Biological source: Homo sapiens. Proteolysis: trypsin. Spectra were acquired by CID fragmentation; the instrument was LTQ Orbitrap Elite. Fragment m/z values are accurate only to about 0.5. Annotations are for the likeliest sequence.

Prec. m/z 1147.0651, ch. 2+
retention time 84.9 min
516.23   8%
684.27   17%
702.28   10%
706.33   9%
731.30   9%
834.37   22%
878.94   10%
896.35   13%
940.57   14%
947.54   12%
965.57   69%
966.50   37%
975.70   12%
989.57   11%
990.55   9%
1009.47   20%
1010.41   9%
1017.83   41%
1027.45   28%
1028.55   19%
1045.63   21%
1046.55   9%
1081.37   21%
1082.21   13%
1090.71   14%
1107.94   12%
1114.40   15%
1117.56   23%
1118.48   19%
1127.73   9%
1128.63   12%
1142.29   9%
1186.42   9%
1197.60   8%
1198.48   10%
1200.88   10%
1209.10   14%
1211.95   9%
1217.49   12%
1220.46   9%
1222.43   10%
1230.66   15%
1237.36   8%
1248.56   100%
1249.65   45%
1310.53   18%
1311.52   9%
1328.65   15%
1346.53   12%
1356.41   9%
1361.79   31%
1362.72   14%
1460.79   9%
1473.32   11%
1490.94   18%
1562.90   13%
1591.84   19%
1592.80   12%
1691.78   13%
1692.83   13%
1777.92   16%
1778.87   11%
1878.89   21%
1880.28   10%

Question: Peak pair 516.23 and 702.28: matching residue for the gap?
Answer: Spacing 186.05 -> tryptophan (W), residue mass 186.08.

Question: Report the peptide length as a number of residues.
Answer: The peptide is 21 residues long.

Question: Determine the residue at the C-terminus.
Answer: It is leucine or isoleucine (L/I).

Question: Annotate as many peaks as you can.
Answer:
731.30  y7
965.57  y9 +PH
1248.56  y11 +PW
1361.79  y12 +L
1490.94  y13 +E
1591.84  y14 +T
1777.92  y15 +W
1878.89  y16 +T
975.70  y17(2+) +A
516.23  b6
702.28  b7 +W
1045.63  b10 +TEL
1328.65  b12 +PW
1562.90  b14 +PH
1691.78  b15 +E
1017.83  b18(2+) +KVD
947.54  y9-H2O
1230.66  y11-H2O
684.27  b7-H2O
1027.45  b10-H2O
966.50  y9 iso1
1028.55  b10-H2O iso1
1046.55  b10 iso1
1249.65  y11 iso1
1362.72  y12 iso1
1592.80  y14 iso1
1692.83  b15 iso1
1778.87  y15 iso1

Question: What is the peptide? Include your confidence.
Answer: SGAQATWTELPWPHEKVDGAL [99%]

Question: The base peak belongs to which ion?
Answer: Assignment for m/z 1248.56: y11, i.e. the last 11 residues (PWPHEKVDGAL), charge 1+.

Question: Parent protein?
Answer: Hemopexin (HPX, P02790), residues 387 to 407.